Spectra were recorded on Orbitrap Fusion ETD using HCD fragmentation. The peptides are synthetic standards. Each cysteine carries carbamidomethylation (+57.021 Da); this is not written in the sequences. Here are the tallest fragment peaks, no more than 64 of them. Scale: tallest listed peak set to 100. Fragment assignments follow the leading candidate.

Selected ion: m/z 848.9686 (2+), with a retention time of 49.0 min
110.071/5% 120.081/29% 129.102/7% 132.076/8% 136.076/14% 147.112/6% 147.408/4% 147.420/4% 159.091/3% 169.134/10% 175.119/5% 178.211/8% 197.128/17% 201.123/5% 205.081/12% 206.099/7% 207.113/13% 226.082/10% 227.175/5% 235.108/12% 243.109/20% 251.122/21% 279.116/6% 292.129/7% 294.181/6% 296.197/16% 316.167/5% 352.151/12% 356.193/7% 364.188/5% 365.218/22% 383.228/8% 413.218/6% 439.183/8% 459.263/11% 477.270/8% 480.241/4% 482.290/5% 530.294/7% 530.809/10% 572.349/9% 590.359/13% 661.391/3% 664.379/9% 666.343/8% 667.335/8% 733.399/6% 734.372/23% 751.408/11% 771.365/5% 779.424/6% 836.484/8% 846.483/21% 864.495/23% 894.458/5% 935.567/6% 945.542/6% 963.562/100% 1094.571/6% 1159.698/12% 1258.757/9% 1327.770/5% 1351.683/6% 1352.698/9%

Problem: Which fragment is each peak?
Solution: y2 at 205.08, y3 at 352.15, y4 at 439.18, y7 at 734.37, b7 at 664.38, b8 at 751.41, b9 at 864.50, b10 at 963.56, b10^2 at 482.29, b11^2 at 530.81, b12 at 1159.70, b13 at 1258.76, b8-H2O at 733.40, b9-H2O at 846.48, b10-H2O at 945.54, b14-H2O at 1327.77, a10 at 935.57, int(VP-CO) at 169.13, int(VP) at 197.13, int(SL) at 201.12, int(SF-CO) at 207.11, int(SF) at 235.11, int(SFG) at 292.13, int(VPV) at 296.20, int(PVVS) at 383.23, int(PVVSF) at 530.29, immonium H at 110.07, immonium F at 120.08

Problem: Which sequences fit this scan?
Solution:
1. IALTHGASLVPVVSFGE (99%)

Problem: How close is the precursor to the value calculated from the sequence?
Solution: Error +1.8 ppm vs. calculated m/z 848.9671.

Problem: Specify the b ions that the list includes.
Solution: b7, b8, b9, b10, b11, b12 and b13.

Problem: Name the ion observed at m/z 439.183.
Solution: Identity of m/z 439.183: y4 - the last 4 residues (SFGE), charge 1+.